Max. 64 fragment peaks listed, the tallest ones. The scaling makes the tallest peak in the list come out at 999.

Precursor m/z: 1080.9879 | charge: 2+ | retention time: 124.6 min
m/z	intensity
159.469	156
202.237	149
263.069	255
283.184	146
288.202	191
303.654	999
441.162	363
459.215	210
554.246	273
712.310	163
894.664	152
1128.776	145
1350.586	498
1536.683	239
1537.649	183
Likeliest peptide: [Gln->pyro-Glu]-QVDDLASVWC[Carbamidomethyl]QC[Carbamidomethyl]GELELR
Estimated confidence: good, 90%
Other possibilities: none close
Mods: cyclisation to pyroglutamate on the N-terminus, carbamidomethylation on C10 and carbamidomethylation on C12
Chemical formula: C91H141N25O32S2
Theoretical neutral mass: 2159.9616 Da
Precursor error: -0.2 ppm
Explained intensity: 42%
Bond coverage: 6 of 17
Measured neutral mass: 2159.961 Da
Order taken from the database: Q1-D4, W9-E16, L17-R18
Marked peaks: 288.202: y2, 1350.586: y10, 1536.683: y12, 441.162: b4, 554.246: b5, 712.310: b7

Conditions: The study's record names Caenorhabditis elegans and Homo sapiens. Protease: trypsin. Instrument: Q Exactive HF (fragmentation by HCD).